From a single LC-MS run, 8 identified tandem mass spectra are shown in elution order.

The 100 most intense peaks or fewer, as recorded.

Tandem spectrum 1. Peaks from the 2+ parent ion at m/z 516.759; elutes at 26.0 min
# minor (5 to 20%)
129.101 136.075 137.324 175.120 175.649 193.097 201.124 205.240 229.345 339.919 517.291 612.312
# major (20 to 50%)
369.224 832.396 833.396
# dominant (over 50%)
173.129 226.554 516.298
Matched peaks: y1 = 175.120, y3 = 369.224, y5 = 612.312, y7 = 832.396, b2 = 201.124, a2 = 173.129, Y immonium = 136.075, y7 M+1 = 833.396
Candidates, best first:
- SLGYNEPPR | high
PTMs: none; Neutral mass: 1031.503 Da

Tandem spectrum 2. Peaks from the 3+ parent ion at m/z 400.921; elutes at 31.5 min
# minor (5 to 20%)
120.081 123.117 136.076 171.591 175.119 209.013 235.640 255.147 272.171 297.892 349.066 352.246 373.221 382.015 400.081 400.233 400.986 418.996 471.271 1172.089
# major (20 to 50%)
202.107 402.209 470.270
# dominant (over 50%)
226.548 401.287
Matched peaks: y1 = 175.119, y2 = 272.171, y3 = 373.221, y4 = 470.270, y4++ = 235.640, y2-NH3 = 255.147, F immonium = 120.081, y4 M+1 = 471.271
Candidates, best first:
- KKLTFLPTPR | fairly high
PTMs: none; Neutral mass: 1199.741 Da

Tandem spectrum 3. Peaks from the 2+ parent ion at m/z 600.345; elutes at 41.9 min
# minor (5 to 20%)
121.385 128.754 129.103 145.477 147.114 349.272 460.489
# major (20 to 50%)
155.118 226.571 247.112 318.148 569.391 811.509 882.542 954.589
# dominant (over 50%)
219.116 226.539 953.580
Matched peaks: y1 = 147.114, y8 = 811.509, y9 = 882.542, y10 = 953.580, b2 = 247.112, b3 = 318.148, y1-H2O = 129.103, a2 = 219.116, y10 M+1 = 954.589
Candidates, best first:
- M[Oxidation]VAAGANPILVK | fairly high
PTMs: oxidation on M1; Neutral mass: 1198.675 Da

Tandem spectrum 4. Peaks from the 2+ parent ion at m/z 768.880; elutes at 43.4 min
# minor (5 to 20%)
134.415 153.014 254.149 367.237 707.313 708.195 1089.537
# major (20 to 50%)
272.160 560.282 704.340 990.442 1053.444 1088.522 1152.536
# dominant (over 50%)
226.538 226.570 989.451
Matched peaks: y5 = 560.282, y6 = 707.313, y9 = 1053.444, b3 = 272.160, y9-CH4SO = 989.451, b3-H2O = 254.149, b4-H2O = 367.237
Candidates, best first:
- VATLVSC[Carbamidomethyl]VM[Oxidation]PNSSR | fairly high
PTMs: carbamidomethylation on C7 and oxidation on M9; Neutral mass: 1535.745 Da

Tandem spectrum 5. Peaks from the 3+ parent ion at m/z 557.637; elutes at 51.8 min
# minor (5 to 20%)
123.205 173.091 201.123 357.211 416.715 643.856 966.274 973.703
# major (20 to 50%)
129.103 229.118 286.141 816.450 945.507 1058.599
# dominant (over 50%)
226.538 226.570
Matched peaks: y7 = 816.450, y8 = 945.507, y9 = 1058.599, y11++ = 643.856, a2 = 129.103, int(GDI) = 286.141
Candidates, best first:
- VGDIVEIEESRPLSK | fairly high
PTMs: none; Neutral mass: 1669.889 Da

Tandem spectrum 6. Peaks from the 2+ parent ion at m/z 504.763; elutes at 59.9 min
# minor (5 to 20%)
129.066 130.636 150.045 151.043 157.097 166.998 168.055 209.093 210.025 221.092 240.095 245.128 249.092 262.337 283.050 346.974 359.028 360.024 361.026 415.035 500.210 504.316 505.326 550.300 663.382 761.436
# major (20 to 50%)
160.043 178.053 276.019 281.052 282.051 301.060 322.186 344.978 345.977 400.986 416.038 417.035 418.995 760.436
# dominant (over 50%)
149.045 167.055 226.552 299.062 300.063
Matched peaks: y2 = 322.186, y4 = 550.300, y5 = 663.382, y6 = 760.436, b2 = 249.092, a2 = 221.092, y6 M+1 = 761.436
Candidates, best first:
- M[Oxidation]TPLIDFR | fairly high
PTMs: oxidation on M1; Neutral mass: 1007.511 Da

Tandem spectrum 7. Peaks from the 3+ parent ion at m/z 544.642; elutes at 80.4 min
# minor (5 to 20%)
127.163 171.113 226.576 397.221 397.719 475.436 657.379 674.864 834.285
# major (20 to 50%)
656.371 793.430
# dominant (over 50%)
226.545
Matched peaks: y6 = 656.371, y7 = 793.430, y7++ = 397.221, y12++ = 674.864, b2 = 171.113, y7++ M+1 = 397.719, y6 M+1 = 657.379
Candidates, best first:
- IGLLDVDIHGPDIVR | fairly high
PTMs: none; Neutral mass: 1630.904 Da

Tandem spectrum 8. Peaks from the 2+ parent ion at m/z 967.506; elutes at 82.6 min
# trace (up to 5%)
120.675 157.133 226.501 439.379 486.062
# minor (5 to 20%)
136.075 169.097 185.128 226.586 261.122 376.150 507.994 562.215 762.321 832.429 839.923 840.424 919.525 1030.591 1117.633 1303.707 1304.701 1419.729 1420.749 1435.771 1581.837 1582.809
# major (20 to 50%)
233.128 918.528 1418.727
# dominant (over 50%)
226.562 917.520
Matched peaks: y9 = 917.520, y10 = 1030.591, y11 = 1117.633, y13 = 1303.707, y14 = 1418.727, y16++ = 839.923, b2 = 185.128, a2 = 157.133, int(AP) = 169.097, int(PY-CO) = 233.128, int(PY) = 261.122, int(PYD) = 376.150, int(PYDGE) = 562.215, Y immonium = 136.075, y16++ M+1 = 840.424, y9 M+1 = 918.528, y9 M+2 = 919.525, y13 M+1 = 1304.701, y14 M+1 = 1419.729
Candidates, best first:
- ALAPYDGESIPGGYAIALR | fairly high
PTMs: none; Neutral mass: 1932.997 Da

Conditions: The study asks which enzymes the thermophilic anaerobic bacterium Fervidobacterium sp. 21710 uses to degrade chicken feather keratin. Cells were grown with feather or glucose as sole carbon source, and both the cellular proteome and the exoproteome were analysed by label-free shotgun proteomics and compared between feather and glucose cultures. Experimental condition: organism: Fervidobacterium sp; strain: DSM 21710; genome: CP126500. The digest was prepared with trypsin. Analysis was carried out on Orbitrap Exploris 480.